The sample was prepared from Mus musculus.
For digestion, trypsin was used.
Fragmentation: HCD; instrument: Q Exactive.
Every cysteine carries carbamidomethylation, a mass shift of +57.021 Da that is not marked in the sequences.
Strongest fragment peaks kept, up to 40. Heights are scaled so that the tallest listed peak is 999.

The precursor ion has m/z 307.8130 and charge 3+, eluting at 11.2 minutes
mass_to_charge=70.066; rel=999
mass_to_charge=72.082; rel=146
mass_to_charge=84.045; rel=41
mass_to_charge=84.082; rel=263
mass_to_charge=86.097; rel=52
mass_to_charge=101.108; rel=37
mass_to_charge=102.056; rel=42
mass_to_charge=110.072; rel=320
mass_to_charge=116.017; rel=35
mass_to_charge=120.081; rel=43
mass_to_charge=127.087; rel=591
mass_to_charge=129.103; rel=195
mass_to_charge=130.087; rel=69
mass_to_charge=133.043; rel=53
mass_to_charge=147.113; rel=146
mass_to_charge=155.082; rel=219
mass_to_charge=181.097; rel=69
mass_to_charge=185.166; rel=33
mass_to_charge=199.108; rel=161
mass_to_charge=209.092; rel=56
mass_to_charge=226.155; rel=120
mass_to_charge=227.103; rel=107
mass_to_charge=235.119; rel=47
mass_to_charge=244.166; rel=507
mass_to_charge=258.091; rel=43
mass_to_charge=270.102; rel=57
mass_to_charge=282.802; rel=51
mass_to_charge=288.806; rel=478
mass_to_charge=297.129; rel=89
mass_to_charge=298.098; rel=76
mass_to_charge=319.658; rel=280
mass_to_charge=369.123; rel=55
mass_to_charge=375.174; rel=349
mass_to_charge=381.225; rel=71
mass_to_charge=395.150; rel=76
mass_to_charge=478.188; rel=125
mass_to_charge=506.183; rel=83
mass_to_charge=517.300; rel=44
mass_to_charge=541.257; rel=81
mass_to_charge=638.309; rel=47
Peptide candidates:
  GPEPCHPK, probability 0.99
Mods: only the fixed ones
Calculated mass: 920.4174 Da
Precursor error: -0.3 ppm
Intensity explained: 87%
Bond coverage: 7 of 7
Source protein: Cornifin-A (Sprr1a, Q62266)
Taxon: Mus musculus
Neutral mass: 920.417 Da
Peak assignments: 70.066 imm(P), 84.045 imm(E-H2O), 84.082 imm(K-NH3), 101.108 imm(K), 102.056 imm(E), 110.072 imm(H), 127.087 a(2), 129.103 y(1)-H2O, 130.087 y(1)-NH3, 133.043 imm(C(cam)), 147.113 y(1), 155.082 b(2), 199.108 internal-PE-CO, 209.092 internal-PE-H2O, 226.155 y(2)-H2O, 227.103 internal-PE, 235.119 internal-HP, 244.166 y(2), 258.091 internal-PC, 270.102 internal-CH-CO, 288.806 y(7)+++, 298.098 internal-CH, 319.658 y(5)++, 375.174 y(6)-H2O++, 381.225 y(3), 395.150 internal-PCH, 541.257 y(4), 638.309 y(5)